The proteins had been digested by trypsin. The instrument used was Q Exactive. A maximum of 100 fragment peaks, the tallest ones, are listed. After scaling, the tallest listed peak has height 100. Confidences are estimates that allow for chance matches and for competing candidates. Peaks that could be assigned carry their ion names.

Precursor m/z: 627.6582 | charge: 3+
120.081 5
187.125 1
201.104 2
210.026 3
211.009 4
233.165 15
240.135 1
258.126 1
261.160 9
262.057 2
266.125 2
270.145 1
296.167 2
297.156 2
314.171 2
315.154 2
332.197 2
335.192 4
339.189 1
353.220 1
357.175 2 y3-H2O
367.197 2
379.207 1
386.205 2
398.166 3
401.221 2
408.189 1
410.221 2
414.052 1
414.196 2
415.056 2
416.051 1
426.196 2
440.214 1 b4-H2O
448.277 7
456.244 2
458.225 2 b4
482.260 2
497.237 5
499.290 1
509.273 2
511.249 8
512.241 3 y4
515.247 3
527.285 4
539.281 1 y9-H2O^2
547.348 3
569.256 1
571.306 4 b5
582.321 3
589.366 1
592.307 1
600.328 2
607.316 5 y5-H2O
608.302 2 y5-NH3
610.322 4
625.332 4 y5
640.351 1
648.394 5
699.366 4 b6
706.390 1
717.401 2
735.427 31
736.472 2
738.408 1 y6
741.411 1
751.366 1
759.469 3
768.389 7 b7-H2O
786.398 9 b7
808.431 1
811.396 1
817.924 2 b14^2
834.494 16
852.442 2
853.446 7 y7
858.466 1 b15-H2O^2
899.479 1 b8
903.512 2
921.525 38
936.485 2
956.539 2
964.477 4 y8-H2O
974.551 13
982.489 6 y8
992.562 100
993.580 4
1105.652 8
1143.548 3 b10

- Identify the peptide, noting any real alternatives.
  1. VDKDLQSLEDILHQVE - 0.99

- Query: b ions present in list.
  b4, b5, b6, b7, b8, b10 and b14.